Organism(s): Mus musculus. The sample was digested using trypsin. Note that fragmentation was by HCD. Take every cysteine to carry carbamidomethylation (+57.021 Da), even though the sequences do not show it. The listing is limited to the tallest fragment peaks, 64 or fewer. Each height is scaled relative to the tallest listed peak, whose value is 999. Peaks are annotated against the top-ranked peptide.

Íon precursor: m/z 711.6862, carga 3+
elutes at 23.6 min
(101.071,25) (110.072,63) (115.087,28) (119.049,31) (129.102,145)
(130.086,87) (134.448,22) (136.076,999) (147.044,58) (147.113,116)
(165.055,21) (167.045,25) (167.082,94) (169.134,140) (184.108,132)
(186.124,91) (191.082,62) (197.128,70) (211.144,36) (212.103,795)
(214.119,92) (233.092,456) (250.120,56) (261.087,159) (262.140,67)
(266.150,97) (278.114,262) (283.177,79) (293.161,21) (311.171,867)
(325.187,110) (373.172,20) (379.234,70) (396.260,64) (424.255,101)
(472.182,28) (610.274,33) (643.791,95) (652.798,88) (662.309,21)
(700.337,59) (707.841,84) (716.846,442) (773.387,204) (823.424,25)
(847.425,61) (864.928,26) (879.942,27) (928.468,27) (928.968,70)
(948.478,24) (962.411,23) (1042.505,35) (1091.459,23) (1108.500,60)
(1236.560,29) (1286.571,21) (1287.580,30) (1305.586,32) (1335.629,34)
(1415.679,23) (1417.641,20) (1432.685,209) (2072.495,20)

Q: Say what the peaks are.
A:
- 101.071: immonium Q
- 129.102: y1-H2O
- 130.086: y1-NH3
- 136.076: immonium Y
- 147.113: y1
- 169.134: int PV-CO
- 184.108: int NP-CO
- 186.124: int GK
- 197.128: int PV
- 211.144: int LP
- 212.103: int NP
- 214.119: int NV
- 250.120: a2
- 261.087: b2-NH3
- 262.140: y2
- 278.114: b2
- 311.171: int PNV
- 325.187: int PVQ
- 373.172: y3-H2O
- 424.255: int PNVL
- 472.182: b4-NH3
- 610.274: y10-NH3 2+
- 662.309: y5
- 707.841: y12-H2O 2+
- 716.846: y12 2+
- 773.387: y13 2+
- 847.425: y7
- 879.942: y15 2+
- 928.468: y16 2+
- 948.478: y8
- 1108.500: y9
- 1236.560: y10
- 1335.629: y11
- 1432.685: y12

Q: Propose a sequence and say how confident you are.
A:
  YNPNVLPVQCTGKRDEDK - 0.99

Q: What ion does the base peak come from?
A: m/z 136.076 is assigned as immonium Y, that is, the immonium ion of tyrosine.

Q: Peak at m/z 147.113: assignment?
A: The ion y1 accounts for m/z 147.113: the last residue (K), charge 1+.

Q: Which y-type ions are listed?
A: y1, y2, y5, y7, y8, y9, y10, y11, y12, y13, y15 and y16.